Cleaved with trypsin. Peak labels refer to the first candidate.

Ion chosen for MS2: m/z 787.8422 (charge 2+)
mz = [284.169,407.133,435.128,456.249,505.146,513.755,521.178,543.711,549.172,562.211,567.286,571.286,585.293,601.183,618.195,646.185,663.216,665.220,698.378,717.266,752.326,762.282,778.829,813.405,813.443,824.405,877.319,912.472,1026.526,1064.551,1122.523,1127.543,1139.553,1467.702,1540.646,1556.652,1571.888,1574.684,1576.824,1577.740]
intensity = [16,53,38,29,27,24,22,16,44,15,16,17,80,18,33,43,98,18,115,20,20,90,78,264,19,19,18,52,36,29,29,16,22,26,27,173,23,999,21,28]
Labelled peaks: {"y2+": 284.169, "y4+": 456.249, "y5+": 585.293, "y6+": 698.378, "y7+": 813.405, "y8+": 912.472, "y9+": 1026.526, "y9++": 513.755, "b4+": 435.128, "b5+": 549.172, "b6+": 663.216, "b7+": 762.282, "b8+": 877.319, "y5-H2O+": 567.286, "b6-NH3+": 646.185, "a4+": 407.133, "a5+": 521.178, "prec-H2O++": 778.829, "prec+": 1574.684}
What it could be:
  C[+39.9949]AGYNNVDLETAHK 70%
  none of these 30%
Measured neutral mass: 1573.670 Da